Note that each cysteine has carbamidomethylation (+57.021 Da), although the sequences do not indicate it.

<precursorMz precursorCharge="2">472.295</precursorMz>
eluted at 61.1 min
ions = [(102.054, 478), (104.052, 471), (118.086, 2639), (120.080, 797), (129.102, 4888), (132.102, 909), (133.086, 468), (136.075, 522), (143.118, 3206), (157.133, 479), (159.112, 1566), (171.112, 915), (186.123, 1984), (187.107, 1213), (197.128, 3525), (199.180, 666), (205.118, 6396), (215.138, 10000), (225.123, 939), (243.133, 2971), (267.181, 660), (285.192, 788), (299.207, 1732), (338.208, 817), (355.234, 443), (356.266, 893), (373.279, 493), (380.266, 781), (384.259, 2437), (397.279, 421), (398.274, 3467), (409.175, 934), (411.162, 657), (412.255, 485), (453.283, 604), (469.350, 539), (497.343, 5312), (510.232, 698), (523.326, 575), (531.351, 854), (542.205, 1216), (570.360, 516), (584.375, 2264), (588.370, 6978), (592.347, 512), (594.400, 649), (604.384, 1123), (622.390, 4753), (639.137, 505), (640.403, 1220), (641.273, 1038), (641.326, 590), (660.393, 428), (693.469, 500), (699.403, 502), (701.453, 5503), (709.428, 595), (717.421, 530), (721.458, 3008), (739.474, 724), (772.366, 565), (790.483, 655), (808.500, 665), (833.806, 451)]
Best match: ELLGKVVSV
Reliability: 0.99
Calculated mass: 942.5750 Da | Bond coverage: 6 of 8 | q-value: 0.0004 | Order taken from the database: E1-L2, K5-V6
Peaks accounted for: [(102.05, "a1"), (118.09, "y1"), (143.12, "int(LG-CO)"), (171.11, "int(LG)"), (186.12, "int(GK)"), (187.11, "y2-H2O"), (205.12, "y2"), (215.14, "a2"), (225.12, "b2-H2O"), (243.13, "b2"), (285.19, "int(GKV)"), (299.21, "int(LGK)"), (338.21, "b3-H2O"), (384.26, "int(GKVV)"), (398.27, "int(LGKV)"), (523.33, "b5-H2O"), (531.35, "y5"), (570.36, "y6-H2O"), (588.37, "y6"), (622.39, "b6-H2O"), (640.40, "b6"), (701.45, "y7"), (721.46, "b7-H2O"), (739.47, "b7")]

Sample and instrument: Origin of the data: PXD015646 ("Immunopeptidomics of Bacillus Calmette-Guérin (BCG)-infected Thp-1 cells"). Sample conditions: organism: Homo sapiens infected with Mycobacterium bovis BCG; strain: THP-1; material: macrophage-like cells (PMA-differentiated); treatment: infection with BCG-GFP; extract: HLA class I-bound peptides (W6/32 immunoprecipitation); fraction: pooled odd HPLC fractions. Undigested sample; no protease applied. Instrument | Orbitrap Fusion Lumos.